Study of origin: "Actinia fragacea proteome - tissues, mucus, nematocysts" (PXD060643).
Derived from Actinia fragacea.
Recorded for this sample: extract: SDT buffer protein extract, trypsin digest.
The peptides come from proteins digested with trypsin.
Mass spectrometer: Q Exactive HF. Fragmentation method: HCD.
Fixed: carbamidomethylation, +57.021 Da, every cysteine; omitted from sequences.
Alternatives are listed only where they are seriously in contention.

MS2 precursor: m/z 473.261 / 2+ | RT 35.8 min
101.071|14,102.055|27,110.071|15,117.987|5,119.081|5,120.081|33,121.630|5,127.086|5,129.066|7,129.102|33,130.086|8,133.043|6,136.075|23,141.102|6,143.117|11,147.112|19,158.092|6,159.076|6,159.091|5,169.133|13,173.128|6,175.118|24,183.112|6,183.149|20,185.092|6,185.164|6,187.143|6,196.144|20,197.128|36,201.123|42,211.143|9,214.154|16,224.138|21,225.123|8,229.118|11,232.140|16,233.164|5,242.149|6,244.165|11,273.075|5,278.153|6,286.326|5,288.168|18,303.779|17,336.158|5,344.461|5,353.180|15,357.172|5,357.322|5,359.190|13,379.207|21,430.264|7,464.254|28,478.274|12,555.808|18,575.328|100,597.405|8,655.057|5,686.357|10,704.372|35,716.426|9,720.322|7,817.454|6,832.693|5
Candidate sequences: {"QLEPVFGR": "99%"}
Modifications: none
Elemental formula: C43H68N12O12
Monoisotopic mass: 944.5080 Da
Protein match: Nesprin-1-like (LOC116308019, A0A6P8J3K3)
Measured neutral mass: 944.507 Da
Stretches of unproven order: none
Peak assignments: y5+ = 575.328, int(PV) = 197.128, y6+ = 704.372, imm F = 120.081, precursor-H2O++ = 464.254, imm E = 102.055, y1+ = 175.118, b2-H2O+ = 224.138, y3+ = 379.207, y5++ = 288.168, a2+ = 214.154, y2+ = 232.140, b3-H2O+ = 353.180, a1+ = 101.071, int(PV-CO) = 169.133, y4+ = 478.274, y6-H2O+ = 686.357, b2-NH3+ = 225.123, b2+ = 242.149, y7+ = 817.454, y1-NH3+ = 158.092